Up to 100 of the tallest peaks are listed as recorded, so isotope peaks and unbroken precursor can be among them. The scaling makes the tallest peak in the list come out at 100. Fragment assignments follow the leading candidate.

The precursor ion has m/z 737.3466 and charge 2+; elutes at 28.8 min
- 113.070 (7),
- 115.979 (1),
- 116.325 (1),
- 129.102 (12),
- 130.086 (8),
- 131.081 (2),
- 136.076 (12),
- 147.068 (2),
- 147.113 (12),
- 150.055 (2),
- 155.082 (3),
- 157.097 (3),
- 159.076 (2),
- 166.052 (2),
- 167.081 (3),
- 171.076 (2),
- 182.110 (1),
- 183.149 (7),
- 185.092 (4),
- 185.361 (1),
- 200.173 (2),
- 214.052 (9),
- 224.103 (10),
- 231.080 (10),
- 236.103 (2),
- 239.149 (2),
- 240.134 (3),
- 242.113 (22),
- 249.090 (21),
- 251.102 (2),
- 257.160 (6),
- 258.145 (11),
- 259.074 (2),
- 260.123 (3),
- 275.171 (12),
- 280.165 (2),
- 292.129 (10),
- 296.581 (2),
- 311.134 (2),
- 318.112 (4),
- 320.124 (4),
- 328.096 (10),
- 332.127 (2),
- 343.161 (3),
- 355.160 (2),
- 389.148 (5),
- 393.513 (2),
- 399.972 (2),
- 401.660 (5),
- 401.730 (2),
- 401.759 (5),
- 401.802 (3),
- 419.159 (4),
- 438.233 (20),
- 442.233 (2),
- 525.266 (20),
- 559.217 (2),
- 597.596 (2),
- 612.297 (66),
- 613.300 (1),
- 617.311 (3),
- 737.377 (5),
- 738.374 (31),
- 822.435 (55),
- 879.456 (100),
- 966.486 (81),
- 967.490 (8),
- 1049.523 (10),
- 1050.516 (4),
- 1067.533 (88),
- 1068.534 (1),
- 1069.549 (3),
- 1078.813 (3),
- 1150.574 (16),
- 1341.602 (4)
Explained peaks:
129.10: y1-H2O
130.09: y1-NH3
131.08: a2
136.08: imm. Y
147.11: y1
155.08: int. GP
159.08: b2
231.08: int. TM[Oxidation]-H2O
242.11: b3-H2O
249.09: int. TM[Oxidation]
251.10: int. SY
257.16: y2-H2O
258.15: y2-NH3
260.12: b3
275.17: y2
292.13: int. YQ
343.16: b4-CH4SO
389.15: b4-H2O
438.23: y3
525.27: y4
612.30: y5
613.30: y5+i
822.44: y7
879.46: y8
966.49: y9
967.49: y9+i
1049.52: y10-H2O
1067.53: y10
1068.53: y10+i
1150.57: y11-CH4SO
Peptide call: ASTM[Oxidation]TSGPISSYQK
Probability: 0.99
Competing matches: -
Modifications: oxidation on M4 | Calculated monoisotopic mass: 1472.6817 Da | Error: -2.1 ppm | Share of listed intensity explained: 78% | Bond coverage: 11 of 13 | Observed mass: 1472.679 Da

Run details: The sample is from Schistosoma mansoni. Recorded for this sample: material: esophageal fragment of adult worm; time: adult, 45 days after mouse infection. Peptides were generated by digestion with trypsin. The data come from Q Exactive HF.